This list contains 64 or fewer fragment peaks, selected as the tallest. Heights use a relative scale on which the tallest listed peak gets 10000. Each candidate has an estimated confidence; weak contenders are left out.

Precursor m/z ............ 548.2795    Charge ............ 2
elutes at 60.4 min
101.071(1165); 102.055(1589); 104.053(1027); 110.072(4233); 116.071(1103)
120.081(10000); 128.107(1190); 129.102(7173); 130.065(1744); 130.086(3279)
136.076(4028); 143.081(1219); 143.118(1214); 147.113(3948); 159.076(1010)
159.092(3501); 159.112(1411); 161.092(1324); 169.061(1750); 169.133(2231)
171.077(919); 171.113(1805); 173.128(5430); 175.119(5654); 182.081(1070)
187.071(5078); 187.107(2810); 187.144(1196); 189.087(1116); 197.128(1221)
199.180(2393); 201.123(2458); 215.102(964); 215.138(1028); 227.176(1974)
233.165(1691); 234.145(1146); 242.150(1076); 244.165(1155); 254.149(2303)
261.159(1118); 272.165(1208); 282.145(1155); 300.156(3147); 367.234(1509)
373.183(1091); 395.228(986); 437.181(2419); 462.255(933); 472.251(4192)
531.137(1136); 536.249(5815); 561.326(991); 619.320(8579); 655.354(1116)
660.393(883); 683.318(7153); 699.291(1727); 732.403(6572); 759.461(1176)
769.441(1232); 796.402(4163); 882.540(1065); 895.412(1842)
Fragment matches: 175.12 y1 +R | 437.18 y3 +M(+15.99)D | 536.25 y4 +V | 683.32 y5 +F | 796.40 y6 +L | 187.07 b2 +EG | 300.16 b3 +I | 373.18 y3-64 | 472.25 y4-64 | 619.32 y5-64 | 732.40 y6-64 | 169.06 b2-18 | 282.15 b3-18 | 395.23 b4-18 | 102.06 a1 | 159.08 a2 | 104.05 immonium M | 120.08 immonium F
Top hit: EGILFVM(+15.99)DR
Chance of being right: 0.99
Modified residues: oxidation on M7
Formula: C48H78N12O15S
Calculated mass: 1094.5430 Da
Intensity explained: 45%
Bonds covered: 6 of 8
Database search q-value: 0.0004
Protein's organism: Drosophila melanogaster
Measured neutral mass: 1094.544 Da

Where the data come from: Source species: Drosophila melanogaster. The protease here was trypsin. Mass spectrometer Q Exactive, fragmentation HCD.